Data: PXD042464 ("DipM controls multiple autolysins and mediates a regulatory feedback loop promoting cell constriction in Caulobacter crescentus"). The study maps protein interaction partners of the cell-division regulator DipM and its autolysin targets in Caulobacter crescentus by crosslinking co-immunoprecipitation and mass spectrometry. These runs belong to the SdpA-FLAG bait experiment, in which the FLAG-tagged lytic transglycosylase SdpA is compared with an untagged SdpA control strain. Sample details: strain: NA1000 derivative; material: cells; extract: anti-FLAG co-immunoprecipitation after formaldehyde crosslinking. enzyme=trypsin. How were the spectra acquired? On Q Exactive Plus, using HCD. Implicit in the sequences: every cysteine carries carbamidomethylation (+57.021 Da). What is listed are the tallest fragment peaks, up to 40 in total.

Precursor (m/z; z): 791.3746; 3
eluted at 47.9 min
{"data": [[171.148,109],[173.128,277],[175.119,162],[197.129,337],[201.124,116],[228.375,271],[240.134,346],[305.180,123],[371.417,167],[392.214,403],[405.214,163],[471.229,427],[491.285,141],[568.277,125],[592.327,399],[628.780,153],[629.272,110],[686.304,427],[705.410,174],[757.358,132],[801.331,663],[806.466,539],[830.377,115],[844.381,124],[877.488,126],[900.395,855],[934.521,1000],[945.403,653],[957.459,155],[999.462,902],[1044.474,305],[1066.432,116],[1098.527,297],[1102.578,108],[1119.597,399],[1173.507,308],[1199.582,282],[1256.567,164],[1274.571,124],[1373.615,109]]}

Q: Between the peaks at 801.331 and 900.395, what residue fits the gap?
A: Here the gap is 99.064, a match for valine (V) with its residue mass of 99.068.

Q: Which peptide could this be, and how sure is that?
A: GREQPFDDVETVVVDNMHER (0.90)

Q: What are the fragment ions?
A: int. TV-CO 173.128, y1 175.119, int. TV 201.124, b4 471.229, b5 568.277, b11-H2O 2+ 628.780, b11-NH3 2+ 629.272, y5 686.304, y6 801.331, b7 830.377, y7 900.395, b8 945.403, y8 999.462, b9 1044.474, y9 1098.527, b10 1173.507, y10 1199.582, b11-H2O 1256.567, b11 1274.571, b12 1373.615

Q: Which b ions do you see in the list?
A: b4, b5, b7, b8, b9, b10, b11 and b12.